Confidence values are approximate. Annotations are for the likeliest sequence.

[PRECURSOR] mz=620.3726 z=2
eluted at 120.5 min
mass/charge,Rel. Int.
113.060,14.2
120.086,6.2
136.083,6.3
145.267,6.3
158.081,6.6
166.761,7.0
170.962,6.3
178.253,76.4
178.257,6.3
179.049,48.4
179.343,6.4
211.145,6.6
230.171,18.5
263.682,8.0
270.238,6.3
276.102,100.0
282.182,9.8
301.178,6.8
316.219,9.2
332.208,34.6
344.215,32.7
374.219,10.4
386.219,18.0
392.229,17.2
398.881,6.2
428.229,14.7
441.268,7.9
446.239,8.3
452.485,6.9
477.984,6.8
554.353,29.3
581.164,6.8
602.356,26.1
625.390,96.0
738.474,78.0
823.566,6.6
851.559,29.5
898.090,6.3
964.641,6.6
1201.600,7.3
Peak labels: 179.049 is y1 | 211.145 is int(PI) | 230.171 is whole tag | 276.102 is y2 | 282.182 is int(PIA) | 316.219 is a1 | 344.215 is b1 | 441.268 is b2 | 554.353 is b3 | 625.390 is b4 | 738.474 is b5 | 823.566 is a6 | 851.559 is b6 | 964.641 is b7
Peptide: [TMT6plex]-NPIAIIIPC[Carbamidomethyl]
How sure: confident
Could also be: none in contention
Modifications: a TMT 6/10/11-plex tag on the N-terminus and carbamidomethylation on C9
Formula: C54[13C]4H99N12[15N]O14S
Precursor error: +3.8 ppm
Matched intensity: 59%
Backbone bonds with an ion: 8 of 8
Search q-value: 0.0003
Organism: Desulfitobacterium hafniense
Precursor neutral mass: 1238.731 Da
Specificity: one end was not made by the enzyme

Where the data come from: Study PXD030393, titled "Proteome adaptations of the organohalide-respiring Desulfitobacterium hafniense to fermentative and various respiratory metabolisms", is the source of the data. Sample: Desulfitobacterium hafniense DCB-2. The digestion used trypsin. Peptides were fragmented with HCD and the spectra were recorded on Orbitrap Fusion Lumos.